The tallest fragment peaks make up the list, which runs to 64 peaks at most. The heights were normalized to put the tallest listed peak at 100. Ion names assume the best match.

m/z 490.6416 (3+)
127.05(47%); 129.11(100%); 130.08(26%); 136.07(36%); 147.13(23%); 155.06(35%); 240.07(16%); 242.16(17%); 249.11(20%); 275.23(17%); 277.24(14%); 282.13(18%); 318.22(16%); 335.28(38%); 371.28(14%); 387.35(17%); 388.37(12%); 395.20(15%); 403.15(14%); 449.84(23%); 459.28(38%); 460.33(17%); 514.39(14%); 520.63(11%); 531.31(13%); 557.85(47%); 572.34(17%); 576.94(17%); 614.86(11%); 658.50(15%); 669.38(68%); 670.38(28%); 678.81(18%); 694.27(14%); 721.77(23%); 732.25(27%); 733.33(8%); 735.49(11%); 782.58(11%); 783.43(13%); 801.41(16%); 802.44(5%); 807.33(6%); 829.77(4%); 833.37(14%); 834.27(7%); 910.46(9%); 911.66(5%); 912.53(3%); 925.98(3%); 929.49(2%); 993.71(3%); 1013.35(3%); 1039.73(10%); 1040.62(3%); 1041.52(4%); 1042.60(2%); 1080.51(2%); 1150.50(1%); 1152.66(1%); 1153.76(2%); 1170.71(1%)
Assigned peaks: y1 +K 147.13, y2 +K 275.23, y4 +AL 459.28, y5 +I 572.34, y6 +P 669.38, y6^2 335.28, y7 +L 782.58, y9 +EK 1039.73, y9^2 520.63, y10 +L 1152.66, y10^2 576.94, y11^2 +Y 658.50, b2 +GP 155.06, b3 +Y 318.22, b7 801.41, b8^2 +P 449.84, y1-H2O 129.11, y3-NH3 371.28, b7-H2O 783.43, a2 127.05, immonium Y 136.07, b7 isotope 802.44, y9 isotope 1040.62
Top hit: GPYLEKLPIALKK, probability 0.99
Molecular formula: C71H120N16O17
Theoretical neutral mass: 1468.9017 Da
Bond coverage: 9 of 12
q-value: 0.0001

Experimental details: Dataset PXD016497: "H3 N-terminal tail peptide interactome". In terms of species, the sample is from Xenopus laevis. Streptavidin beads carrying biotinylated H3.3 tail peptides incubated with interphase or mitotic egg extracts, washed, on-bead trypsin/LysC digestion, C18 StageTip desalting; RSLCnano nanoLC coupled to an Orbitrap Fusion Tribrid; Sequest HF search (Proteome Discoverer). The sample: material: egg extract; extract: biotinylated H3.3 N-terminal tail peptide pull-down, streptavidin beads. Proteins were cut into peptides with trypsin. Fragmentation: HCD. Fragment m/z values are accurate only to about 0.5.